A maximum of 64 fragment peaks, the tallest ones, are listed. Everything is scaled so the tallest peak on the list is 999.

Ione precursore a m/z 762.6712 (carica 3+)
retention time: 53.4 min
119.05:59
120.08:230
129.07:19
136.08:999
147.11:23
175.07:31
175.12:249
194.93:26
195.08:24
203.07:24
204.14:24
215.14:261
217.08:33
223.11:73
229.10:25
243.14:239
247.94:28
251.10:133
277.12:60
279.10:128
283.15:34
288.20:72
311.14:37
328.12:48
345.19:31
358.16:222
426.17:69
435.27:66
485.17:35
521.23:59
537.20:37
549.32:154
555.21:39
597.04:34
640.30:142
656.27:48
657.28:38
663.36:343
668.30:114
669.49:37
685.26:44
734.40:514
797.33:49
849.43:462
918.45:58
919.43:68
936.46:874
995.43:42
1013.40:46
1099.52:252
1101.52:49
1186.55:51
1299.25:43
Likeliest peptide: LEDYFETDSSYSDANNFIR (99%)
Molecular formula: C100H140N24O38; Error: +6.9 ppm; Share of listed intensity explained: 89%; Backbone bonds with an ion: 15 of 18; Protein match: Tyrosine-protein kinase FRK (FRK, P42685); Residues whose order the peaks leave open: L1-E2, T7-S9
Explained peaks: 120.08 -> immonium F, 136.08 -> immonium Y, 175.07 -> int SS, 175.12 -> y(1), 203.07 -> int DS, 215.14 -> a(2), 217.08 -> int TD, 223.11 -> int SY-28, 243.14 -> b(2), 251.10 -> int SY, 277.12 -> int FE, 279.10 -> int DY, 283.15 -> int YF-28, 288.20 -> y(2), 311.14 -> int YF, 358.16 -> b(3), 426.17 -> int DYF, 435.27 -> y(3), 521.23 -> b(4), 549.32 -> y(4), 555.21 -> int EDYF, 640.30 -> a(5), 663.36 -> y(5), 668.30 -> b(5), 734.40 -> y(6), 797.33 -> b(6), 849.43 -> y(7), 918.45 -> y(8)-18, 919.43 -> y(8)-17, 936.46 -> y(8), 1099.52 -> y(9), 1186.55 -> y(10)

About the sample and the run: The origin of the sample is Homo sapiens. Digestion protease: trypsin. Fragmentation = HCD.